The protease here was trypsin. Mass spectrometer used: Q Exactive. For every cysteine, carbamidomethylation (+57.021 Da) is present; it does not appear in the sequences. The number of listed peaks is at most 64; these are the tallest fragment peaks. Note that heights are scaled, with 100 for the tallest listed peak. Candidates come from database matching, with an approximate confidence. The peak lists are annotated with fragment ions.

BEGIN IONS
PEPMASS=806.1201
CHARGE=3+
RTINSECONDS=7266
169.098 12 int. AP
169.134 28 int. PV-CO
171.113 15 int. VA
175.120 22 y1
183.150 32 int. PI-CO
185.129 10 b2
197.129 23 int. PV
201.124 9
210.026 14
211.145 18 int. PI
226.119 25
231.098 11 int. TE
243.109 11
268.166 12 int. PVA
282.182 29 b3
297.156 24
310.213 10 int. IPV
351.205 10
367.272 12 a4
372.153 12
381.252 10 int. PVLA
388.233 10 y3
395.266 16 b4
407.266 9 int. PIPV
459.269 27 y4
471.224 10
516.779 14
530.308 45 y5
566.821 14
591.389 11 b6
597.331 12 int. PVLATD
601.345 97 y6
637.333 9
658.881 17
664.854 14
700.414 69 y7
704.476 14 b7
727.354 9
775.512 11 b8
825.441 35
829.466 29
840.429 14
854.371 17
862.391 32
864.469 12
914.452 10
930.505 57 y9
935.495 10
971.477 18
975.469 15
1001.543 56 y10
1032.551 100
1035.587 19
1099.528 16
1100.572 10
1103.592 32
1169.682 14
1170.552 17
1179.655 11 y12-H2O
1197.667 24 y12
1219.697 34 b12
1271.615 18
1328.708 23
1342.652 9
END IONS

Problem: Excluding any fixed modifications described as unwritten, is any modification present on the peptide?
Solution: No, there is none to report.

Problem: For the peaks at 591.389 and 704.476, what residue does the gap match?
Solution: The interval measures 113.087 and matches leucine or isoleucine (L/I), residue mass 113.084.

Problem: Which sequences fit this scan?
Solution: LAPIPVLATDIDPVATEVAAANVR, near certain
Probable second peptide in the scan: NQEVMNLFNPQAPAQVFDSIR (3+), giving b2 (243.109) | b3 (372.153) | b4 (471.224) | y5 (637.333) | y8 (935.495) | y9 (1032.551) | y10 (1103.592) | y12 (1328.708)